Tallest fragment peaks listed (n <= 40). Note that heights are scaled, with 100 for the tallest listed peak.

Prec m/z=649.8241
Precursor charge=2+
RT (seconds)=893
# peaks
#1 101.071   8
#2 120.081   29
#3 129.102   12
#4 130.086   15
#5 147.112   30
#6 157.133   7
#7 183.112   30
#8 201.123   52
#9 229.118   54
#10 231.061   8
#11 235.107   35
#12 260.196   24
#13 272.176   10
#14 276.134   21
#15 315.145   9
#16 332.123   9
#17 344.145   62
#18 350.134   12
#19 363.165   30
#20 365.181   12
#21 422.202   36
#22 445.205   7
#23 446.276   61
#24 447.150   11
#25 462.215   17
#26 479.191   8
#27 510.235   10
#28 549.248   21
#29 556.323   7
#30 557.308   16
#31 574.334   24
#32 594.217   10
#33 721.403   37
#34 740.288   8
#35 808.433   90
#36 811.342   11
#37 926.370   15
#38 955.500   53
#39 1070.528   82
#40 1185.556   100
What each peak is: y9 = 1185.556; y6 = 808.433; y8 = 1070.528; b3 = 344.145; y3 = 446.276; b2 = 229.118; y7 = 955.500; a2 = 201.123; y5 = 721.403; int(FS) = 235.107; int(SFQ) = 363.165; y1 = 147.112; F immonium = 120.081; y2 = 260.196; y4 = 574.334; int(SFQW) = 549.248; int(FQ) = 276.134; int(FQW) = 462.215; y4-NH3 = 557.308; y1-NH3 = 130.086; y1-H2O = 129.102; int(DFS) = 350.134; int(FSFQ) = 510.235; int(DFS-H2O) = 332.123; int(QW) = 315.145; Q immonium = 101.071; int(DD) = 231.061; y4-H2O = 556.323
Suggested sequence: IDDFSFQWLK
Match confidence: 99%
Next best: n/a
Chemical formula: C63H87N13O17; Theoretical neutral mass: 1297.6343 Da; Intensity explained: 85%; Bonds covered: 9 of 9; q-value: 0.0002

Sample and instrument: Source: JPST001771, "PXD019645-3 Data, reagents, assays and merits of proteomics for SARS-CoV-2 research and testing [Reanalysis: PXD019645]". Sample details: material: cells. The peptides come from proteins digested with trypsin. For these measurements the instrument was Orbitrap Fusion Lumos.